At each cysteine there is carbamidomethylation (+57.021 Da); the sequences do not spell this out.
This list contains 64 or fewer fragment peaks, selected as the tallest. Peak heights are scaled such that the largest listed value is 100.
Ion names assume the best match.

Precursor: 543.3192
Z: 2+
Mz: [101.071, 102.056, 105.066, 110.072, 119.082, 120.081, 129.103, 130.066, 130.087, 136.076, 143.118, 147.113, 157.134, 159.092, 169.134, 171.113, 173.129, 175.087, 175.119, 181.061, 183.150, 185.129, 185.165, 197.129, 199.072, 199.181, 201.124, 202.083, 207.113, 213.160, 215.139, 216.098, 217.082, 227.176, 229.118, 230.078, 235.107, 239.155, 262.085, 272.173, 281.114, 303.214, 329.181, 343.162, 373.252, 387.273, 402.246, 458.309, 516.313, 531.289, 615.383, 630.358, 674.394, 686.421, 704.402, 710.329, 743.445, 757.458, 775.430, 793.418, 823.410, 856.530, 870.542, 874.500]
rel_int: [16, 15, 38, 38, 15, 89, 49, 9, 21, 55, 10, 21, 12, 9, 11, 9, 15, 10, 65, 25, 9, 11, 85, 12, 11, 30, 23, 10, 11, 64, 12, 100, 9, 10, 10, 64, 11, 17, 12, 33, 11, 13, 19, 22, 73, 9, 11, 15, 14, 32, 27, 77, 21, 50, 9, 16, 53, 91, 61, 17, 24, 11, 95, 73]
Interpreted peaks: imm(Q) (101.071), imm(E) (102.056), y1 (175.119), b2-NH3 (199.072), b2 (216.098), b3 (329.181), y3 (387.273), y4 (516.313), y5 (615.383), y6 (686.421), y7 (757.458), y8 (870.542)
Interpretation: SQLAAVEVLR
Estimated probability: 99%
Also possible: -
Modifications: none | Calculated monoisotopic mass: 1084.6241 Da | Precursor mass error: -0.2 ppm | Backbone bonds with an ion: 7 of 9 | Protein match: Tetratricopeptide repeat protein 29 (TTC29, Q57ZB2) | Taxon: Trypanosoma brucei | Measured neutral mass: 1084.624 Da | Order not fixed by the main ion series: S1-Q2, V8-L9

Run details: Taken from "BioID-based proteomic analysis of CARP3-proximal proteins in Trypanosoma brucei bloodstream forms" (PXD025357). Sample: Trypanosoma brucei. Conditions of this sample: material: cells; time: bloodstream form. The peptides result from digestion with trypsin. Run on Q Exactive. The software merged each recognised isotope cluster into one peak at charge 1.